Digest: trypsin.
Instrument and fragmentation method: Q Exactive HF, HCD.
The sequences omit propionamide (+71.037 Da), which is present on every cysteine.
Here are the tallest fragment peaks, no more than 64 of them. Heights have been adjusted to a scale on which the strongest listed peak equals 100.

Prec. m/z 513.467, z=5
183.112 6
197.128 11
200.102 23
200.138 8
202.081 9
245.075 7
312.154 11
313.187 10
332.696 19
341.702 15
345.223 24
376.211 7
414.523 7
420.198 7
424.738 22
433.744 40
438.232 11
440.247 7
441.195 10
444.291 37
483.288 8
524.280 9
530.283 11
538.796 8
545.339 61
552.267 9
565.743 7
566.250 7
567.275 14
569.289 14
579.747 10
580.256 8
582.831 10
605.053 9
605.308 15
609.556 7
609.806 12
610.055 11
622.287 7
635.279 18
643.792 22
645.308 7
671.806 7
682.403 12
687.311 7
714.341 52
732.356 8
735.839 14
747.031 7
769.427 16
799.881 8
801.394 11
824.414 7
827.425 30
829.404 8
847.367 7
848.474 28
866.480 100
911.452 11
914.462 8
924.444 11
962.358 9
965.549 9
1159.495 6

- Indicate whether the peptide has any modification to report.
  Modifications to report: none.

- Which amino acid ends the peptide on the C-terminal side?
  Residue: arginine (R).

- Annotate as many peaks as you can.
  345.223 y3 | 444.291 y4 | 545.339 y5 | 682.403 y6 | 341.702 y6^2+ | 769.427 y7 | 866.480 y8 | 433.744 y8^2+ | 965.549 y9 | 530.283 y14^3+ | 747.031 y19^3+ | 440.247 b4 | 569.289 b5 | 732.356 b6 | 643.792 b10^2+ | 799.881 b13^2+ | 332.696 y6-H2O^2+ | 376.211 y7-H2O^2+ | 848.474 y8-H2O | 424.738 y8-H2O^2+ | 538.796 y10-NH3^2+ | 552.267 b5-NH3 | 714.341 b6-H2O | 635.279 b10-NH3^2+ | 197.128 int PV | 200.102 int AQ | 245.075 int DE | 312.154 int PVD | 313.187 int LAQ | 441.195 int PVDE

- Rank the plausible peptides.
  KPVDEYKDCHLAQVPSHTVVAR
Confidence: almost certain, 99%
Runners-up: n/a

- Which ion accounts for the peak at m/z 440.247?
  The identity of the m/z 440.247 peak is b4: the first 4 residues (KPVD), charge 1+.

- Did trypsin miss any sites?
  missed=1; after K7.